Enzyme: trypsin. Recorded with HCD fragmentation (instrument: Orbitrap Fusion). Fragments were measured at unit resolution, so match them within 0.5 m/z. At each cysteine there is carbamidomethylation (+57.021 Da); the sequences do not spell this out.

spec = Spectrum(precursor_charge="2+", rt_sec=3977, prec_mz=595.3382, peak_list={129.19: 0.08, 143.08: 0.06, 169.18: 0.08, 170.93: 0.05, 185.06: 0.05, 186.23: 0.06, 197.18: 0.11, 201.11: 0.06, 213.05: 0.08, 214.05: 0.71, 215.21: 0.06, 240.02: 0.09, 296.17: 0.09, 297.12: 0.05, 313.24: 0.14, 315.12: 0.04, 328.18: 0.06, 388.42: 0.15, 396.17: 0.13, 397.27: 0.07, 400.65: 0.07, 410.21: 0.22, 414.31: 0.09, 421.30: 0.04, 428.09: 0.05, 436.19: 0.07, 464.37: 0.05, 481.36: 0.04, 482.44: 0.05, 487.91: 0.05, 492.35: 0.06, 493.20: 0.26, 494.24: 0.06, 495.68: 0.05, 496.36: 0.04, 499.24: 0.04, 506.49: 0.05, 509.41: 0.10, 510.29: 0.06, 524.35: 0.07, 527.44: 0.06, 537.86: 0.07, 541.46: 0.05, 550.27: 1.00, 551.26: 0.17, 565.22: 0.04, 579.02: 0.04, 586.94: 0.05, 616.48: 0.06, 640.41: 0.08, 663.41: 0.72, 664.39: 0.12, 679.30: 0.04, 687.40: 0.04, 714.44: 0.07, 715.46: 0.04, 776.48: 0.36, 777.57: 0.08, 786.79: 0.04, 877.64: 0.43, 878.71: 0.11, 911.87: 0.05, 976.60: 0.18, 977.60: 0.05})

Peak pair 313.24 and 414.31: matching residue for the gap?
A residue mass of 101.05, that of threonine (T), matches the observed gap of 101.07.

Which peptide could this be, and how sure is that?
VNVTLLGGGFGR [0.99]

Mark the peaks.
186.23 (a2) | 197.18 (b2-NH3) | 214.05 (b2) | 296.17 (b3-NH3) | 313.24 (b3) | 396.17 (b4-H2O) | 414.31 (b4) | 436.19 (y4) | 493.20 (y5) | 494.24 (y5 iso1) | 509.41 (b5-H2O) | 527.44 (b5) | 550.27 (y6) | 551.26 (y6 iso1) | 640.41 (b6) | 663.41 (y7) | 664.39 (y7 iso1) | 776.48 (y8) | 777.57 (y8 iso1) | 877.64 (y9) | 878.71 (y9 iso1) | 976.60 (y10) | 977.60 (y10 iso1)

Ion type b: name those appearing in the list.
b2, b3, b4, b5 and b6.